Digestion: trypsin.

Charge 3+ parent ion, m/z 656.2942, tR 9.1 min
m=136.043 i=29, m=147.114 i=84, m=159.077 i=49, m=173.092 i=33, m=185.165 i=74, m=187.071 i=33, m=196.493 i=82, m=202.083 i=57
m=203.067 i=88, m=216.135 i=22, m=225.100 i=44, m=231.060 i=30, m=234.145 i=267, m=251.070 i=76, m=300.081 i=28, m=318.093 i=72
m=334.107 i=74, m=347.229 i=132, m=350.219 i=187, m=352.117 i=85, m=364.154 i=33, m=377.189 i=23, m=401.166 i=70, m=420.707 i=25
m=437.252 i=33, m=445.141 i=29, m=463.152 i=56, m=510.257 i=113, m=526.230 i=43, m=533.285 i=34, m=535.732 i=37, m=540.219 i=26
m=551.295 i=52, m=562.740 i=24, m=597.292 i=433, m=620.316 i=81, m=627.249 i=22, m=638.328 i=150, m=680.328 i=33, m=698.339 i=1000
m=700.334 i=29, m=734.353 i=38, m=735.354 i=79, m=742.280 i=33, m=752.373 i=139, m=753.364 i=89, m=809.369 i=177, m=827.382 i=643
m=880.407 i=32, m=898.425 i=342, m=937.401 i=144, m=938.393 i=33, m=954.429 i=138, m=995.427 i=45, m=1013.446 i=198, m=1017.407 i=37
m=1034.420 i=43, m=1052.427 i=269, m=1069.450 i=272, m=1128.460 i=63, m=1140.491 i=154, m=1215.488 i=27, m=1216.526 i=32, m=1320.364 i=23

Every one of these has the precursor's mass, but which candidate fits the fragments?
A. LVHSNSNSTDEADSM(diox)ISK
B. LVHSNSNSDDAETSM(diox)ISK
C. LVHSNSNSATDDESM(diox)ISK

Option B. Counting the matched b and y ions gives 12 for A, 18 for B and 12 for C.

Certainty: fairly confident, 90%
Peak identities:
147.114,y1
159.077,int. DA-CO
185.165,a2
187.071,int. DA
202.083,int. SN
203.067,int. SD
216.135,y2-H2O
225.100,int. HS
231.060,int. DD
234.145,y2
251.070,int. SM(diox)
300.081,int. SDD-H2O
318.093,int. SDD
334.107,int. TSM(diox)-H2O
347.229,y3
350.219,b3
352.117,int. TSM(diox)
364.154,int. SM(diox)I
437.252,b4
510.257,y4
526.230,b10-H2O^2
533.285,b5-H2O
551.295,b5
597.292,y5
620.316,b6-H2O
638.328,b6
680.328,y6-H2O
698.339,y6
734.353,b7-H2O
752.373,b7
809.369,y7-H2O
827.382,y7
880.407,y8-H2O
898.425,y8
937.401,b9-NH3
954.429,b9
995.427,y9-H2O
1013.446,y9
1052.427,b10-NH3
1069.450,b10
1128.460,y10
1140.491,b11